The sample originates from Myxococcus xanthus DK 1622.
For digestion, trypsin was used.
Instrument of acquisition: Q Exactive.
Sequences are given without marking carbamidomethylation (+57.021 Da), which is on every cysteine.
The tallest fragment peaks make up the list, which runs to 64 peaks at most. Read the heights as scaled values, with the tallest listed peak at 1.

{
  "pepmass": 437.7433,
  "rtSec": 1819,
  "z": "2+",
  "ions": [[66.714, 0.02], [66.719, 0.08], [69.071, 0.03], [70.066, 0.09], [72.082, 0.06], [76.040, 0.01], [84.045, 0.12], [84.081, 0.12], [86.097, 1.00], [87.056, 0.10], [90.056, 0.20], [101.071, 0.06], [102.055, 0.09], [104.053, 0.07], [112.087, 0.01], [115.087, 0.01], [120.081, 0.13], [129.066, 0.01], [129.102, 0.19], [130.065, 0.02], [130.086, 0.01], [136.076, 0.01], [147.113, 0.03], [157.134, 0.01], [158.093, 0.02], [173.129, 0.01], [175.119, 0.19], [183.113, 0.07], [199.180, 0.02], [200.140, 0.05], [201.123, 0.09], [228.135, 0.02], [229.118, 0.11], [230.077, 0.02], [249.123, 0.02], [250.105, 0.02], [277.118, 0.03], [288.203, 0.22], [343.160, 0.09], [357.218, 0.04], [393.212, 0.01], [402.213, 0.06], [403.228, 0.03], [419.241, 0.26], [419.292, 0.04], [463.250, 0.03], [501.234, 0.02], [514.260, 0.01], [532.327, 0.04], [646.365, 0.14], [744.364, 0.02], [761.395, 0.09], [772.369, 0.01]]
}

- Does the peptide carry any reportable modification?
  No, none to report.

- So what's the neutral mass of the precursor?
  Result 873.472 Da; calc: (m/z − 1.00728) × 2.

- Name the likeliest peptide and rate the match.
  LDNIPFR (0.99)

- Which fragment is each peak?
  70.066 P immonium
86.097 L/I immonium
87.056 N immonium
112.087 R-NH3 immonium
120.081 F immonium
158.093 y1-NH3
175.119 y1
200.140 int. NI-CO
201.123 a2
228.135 int. NI
229.118 b2
230.077 int. DN
343.160 b3
402.213 y3-NH3
419.241 y3
532.327 y4
646.365 y5
744.364 y6-NH3
761.395 y6

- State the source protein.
  Iron-sulfur cluster binding protein (MXAN_0286, Q1DFK7), residues 37 to 43.

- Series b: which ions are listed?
  b2 and b3.

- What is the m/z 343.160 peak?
  At m/z 343.160: b3, corresponding to the first 3 residues (LDN), charge 1+.